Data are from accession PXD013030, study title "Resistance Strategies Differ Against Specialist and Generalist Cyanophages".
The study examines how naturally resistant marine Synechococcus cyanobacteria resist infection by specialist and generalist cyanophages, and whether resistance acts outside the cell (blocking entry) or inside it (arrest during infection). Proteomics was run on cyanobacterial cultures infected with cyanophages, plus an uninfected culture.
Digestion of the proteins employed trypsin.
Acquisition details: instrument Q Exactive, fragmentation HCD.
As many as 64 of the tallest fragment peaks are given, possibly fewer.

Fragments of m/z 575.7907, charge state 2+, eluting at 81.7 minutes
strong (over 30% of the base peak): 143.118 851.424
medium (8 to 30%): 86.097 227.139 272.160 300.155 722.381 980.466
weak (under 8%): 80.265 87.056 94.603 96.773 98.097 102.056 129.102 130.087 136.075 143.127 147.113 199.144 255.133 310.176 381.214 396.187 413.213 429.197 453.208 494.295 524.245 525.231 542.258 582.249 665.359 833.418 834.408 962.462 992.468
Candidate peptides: {"[Carbamidomethyl]-LEEGGNLAYK": "uncertain"}
Annotated peaks: 143.12 = a1 | 851.42 = y8 | 272.16 = a2 | 722.38 = y7 | 980.47 = y9 | 300.16 = b2 | 86.10 = immonium L/I | 310.18 = y2 | 381.21 = y3 | 833.42 = y8-H2O | 962.46 = y9-H2O | 147.11 = y1 | 129.10 = y1-H2O | 429.20 = b3 | 525.23 = b5-H2O | 665.36 = y6 | 102.06 = immonium E | 130.09 = y1-NH3 | 87.06 = immonium N | 494.30 = y4 | 136.08 = immonium Y